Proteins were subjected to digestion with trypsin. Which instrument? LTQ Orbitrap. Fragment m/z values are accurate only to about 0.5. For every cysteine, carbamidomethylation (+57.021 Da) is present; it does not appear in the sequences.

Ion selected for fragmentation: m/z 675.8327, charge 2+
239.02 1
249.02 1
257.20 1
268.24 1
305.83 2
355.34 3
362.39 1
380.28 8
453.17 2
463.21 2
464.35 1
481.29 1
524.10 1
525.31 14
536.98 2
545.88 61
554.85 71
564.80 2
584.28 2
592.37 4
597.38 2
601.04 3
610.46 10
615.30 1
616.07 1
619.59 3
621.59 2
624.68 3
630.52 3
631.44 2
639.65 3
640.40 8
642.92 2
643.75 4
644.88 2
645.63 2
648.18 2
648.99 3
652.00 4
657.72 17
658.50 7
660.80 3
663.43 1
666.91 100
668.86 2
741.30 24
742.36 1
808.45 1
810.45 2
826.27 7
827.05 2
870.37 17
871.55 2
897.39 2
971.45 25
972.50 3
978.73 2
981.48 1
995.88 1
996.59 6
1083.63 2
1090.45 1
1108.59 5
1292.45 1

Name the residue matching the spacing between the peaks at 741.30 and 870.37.
The residue matching the gap of 129.07 is glutamate (E), residue mass 129.04.

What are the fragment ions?
355.34 [y3]; 525.31 [y5]; 640.40 [y6]; 741.30 [y7]; 870.37 [y8]; 971.45 [y9]; 1108.59 [y10]; 554.85 [y10^2]; 619.59 [y11^2]; 380.28 [b3]; 610.46 [b5]; 826.27 [b7]; 996.59 [b9]; 1083.63 [b10]; 545.88 [y10-18^2]; 592.37 [b5-18]; 666.91 [precursor-18^2]; 742.36 [y7+i]; 871.55 [y8+i]; 972.50 [y9+i]

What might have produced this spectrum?
* IEHTETDAVSSR[+6.0201] (prob. 0.99)

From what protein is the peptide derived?
Mechanosensitive cation channel TMEM63B (Tmem63b, Q3TWI9), residues 743 to 754.

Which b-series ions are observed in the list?
b3, b5, b7, b9 and b10.